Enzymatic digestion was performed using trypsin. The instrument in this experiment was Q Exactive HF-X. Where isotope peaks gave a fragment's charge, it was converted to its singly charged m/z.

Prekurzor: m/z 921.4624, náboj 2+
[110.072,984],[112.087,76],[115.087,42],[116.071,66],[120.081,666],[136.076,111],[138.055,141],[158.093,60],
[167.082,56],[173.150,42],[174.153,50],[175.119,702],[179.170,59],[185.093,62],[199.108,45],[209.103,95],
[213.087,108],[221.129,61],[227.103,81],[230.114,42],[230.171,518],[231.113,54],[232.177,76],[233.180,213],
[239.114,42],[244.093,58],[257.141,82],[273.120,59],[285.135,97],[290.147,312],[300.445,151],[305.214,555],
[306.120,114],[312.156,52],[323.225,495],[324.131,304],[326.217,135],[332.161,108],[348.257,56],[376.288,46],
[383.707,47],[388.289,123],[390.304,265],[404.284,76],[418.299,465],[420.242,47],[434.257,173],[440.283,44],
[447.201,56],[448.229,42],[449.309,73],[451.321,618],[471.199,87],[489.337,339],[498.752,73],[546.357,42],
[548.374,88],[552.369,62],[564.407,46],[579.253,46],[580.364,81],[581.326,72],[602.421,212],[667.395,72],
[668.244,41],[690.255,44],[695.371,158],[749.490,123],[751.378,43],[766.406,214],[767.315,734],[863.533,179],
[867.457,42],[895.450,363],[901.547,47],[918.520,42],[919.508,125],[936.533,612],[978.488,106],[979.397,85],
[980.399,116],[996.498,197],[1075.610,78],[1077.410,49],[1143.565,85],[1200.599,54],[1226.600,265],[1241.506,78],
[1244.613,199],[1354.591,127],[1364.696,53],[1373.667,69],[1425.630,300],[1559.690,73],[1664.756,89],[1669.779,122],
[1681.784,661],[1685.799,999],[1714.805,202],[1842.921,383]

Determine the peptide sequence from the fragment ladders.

For precursor m/z 921.4624 and charge 2+: neutral mass 1840.910 Da.

Series: y; read from: C-terminus; start: water plus a proton (19.018):
y1 175.119: +156.101 = R
y2 290.147: +115.028 = D
y 668.244: +378.097 = residues not identified by this step
y 767.315: +99.071 = V
y 979.397: +212.082 = tentatively D + P, order unknown
Step from the last y ion to MH+: 862.52 = residues not identified by this step

b series, read from the N-terminus, beginning at a proton (1.007):
b1 418.299: +417.292 = L/I with the terminal +304.21
b2 489.337: +71.038 = A
b3 602.421: +113.084 = L/I
b4 749.490: +147.069 = F
b5 863.533: +114.043 = N
b7 1075.610: +212.077 = tentatively D + P, order unknown

These steps get as far as (+304.21)-LALFN[gap 212.077]V[gap 378.097]DR, leaving the gaps open. Read L as L or I.

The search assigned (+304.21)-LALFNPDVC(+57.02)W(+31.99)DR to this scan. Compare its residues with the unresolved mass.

- PD: calculated 212.080, observed 212.077
- C(+57.02)W(+31.99): calculated 378.100, observed 378.097
Calculated mass 1840.910 Da; observed 1840.910 Da.

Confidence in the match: high
Identified fragments:
112.087  imm(R-NH3)
120.081  imm(F)
158.093  y1-NH3
175.119  y1
273.120  y2-NH3
290.147  y2
305.214  tag ion
312.156  int(PDV)
390.304  a1
418.299  b1
489.337  b2
602.421  b3
668.244  y4
690.255  int(PDVC(+57.02)W(+31.99))
749.490  b4
767.315  y5
863.533  b5
979.397  y7
1075.610  b7